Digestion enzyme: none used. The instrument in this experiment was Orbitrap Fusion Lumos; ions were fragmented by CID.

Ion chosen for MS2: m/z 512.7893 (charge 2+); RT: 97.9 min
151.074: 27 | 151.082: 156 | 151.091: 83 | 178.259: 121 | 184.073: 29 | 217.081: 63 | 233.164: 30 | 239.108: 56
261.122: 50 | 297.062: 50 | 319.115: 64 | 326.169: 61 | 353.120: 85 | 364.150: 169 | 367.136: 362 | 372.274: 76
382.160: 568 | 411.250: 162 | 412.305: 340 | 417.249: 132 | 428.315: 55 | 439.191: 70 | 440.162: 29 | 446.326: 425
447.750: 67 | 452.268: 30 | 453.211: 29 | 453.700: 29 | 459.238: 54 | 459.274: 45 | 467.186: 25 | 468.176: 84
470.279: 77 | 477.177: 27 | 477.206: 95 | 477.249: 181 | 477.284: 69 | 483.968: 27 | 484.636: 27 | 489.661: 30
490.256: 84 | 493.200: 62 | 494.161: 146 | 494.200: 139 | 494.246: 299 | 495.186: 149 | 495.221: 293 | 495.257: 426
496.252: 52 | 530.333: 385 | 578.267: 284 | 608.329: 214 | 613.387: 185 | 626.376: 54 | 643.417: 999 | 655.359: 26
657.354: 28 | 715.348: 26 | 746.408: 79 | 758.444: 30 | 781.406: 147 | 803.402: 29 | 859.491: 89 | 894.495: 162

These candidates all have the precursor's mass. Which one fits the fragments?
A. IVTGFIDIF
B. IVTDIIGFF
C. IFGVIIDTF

IFGVIIDTF (C).

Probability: 0.99
Assignments: 382.160 -> y(3), 608.329 -> y(5), 417.249 -> b(4), 530.333 -> b(5), 643.417 -> b(6), 758.444 -> b(7), 859.491 -> b(8), 364.150 -> y(3)-H2O, 746.408 -> y(7)-H2O, 233.164 -> a(2)